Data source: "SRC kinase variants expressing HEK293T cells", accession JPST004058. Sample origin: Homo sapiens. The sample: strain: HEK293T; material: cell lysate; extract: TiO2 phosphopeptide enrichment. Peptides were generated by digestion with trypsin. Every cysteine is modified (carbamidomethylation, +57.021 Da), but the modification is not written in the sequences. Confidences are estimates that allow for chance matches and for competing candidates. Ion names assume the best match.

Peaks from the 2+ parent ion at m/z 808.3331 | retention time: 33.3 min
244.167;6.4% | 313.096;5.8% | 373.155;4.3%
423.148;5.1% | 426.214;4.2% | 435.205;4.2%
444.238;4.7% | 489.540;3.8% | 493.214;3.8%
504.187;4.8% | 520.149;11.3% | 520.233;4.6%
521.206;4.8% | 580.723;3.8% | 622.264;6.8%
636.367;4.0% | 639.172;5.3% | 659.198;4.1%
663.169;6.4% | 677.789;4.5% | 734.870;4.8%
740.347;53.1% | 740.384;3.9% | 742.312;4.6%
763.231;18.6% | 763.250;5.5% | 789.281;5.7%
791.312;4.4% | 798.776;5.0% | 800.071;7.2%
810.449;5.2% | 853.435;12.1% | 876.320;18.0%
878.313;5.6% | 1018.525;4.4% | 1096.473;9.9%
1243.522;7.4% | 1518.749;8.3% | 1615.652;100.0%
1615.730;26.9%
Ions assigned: y2 244.167, int(FY[Phospho]I) 504.187, int(EFY[Phospho]) 520.149, y8^2 622.264, y9-18^2 677.789, y5 740.347, y10-17^2 742.312, b5 763.231, y6 853.435, b6 876.320, y7 1096.473, y8 1243.522, precursor 1615.652
Peptide: DQEFY[Phospho]IPY[Phospho]RPK, probability 0.99
Modified residues: phosphorylation on Y5 and phosphorylation on Y8
Formula: C69H100N16O25P2
Monoisotopic mass: 1614.6521 Da
Precursor mass error: -0.3 ppm
Share of listed intensity explained: 62%
Bond coverage: 5 of 10
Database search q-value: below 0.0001
Protein match: ATP-dependent RNA helicase DDX54 (DDX54, Q8TDD1)
Residues: 677-687
Protein's organism: Homo sapiens
Observed mass: 1614.652 Da
Order not fixed by the main ion series: D1-E3, P7-R9, P10-K11